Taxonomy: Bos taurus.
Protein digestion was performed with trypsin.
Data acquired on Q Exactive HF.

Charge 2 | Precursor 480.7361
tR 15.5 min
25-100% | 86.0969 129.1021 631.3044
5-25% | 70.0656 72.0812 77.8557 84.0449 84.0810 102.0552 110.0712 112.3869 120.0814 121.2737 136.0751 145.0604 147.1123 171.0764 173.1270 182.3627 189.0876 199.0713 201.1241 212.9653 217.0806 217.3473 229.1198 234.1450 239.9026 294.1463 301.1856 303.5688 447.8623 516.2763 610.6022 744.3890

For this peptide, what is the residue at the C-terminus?
Lysine, written K.

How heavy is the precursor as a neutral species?
Neutral mass = 2 × (m/z − 1.00728) = 959.458 Da.

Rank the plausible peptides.
ESLDTNGPK [confident]

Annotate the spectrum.
70.07 [P immonium], 84.04 [E-H2O immonium], 84.08 [K-NH3 immonium], 86.10 [L/I immonium], 102.06 [a1], 129.10 [y1-H2O], 147.11 [y1], 173.13 [internal SL-CO], 189.09 [a2], 199.07 [b2-H2O], 201.12 [internal SL], 217.08 [b2], 229.12 [internal LD], 301.19 [y3], 516.28 [y5], 631.30 [y6], 744.39 [y7]

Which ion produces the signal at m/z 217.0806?
m/z 217.0806 is due to b2, that is, the first 2 residues (ES), charge 1+.

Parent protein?
A-kinase anchoring protein 12 (AKAP12, A0A3Q1MSB2), residues 1689 to 1697.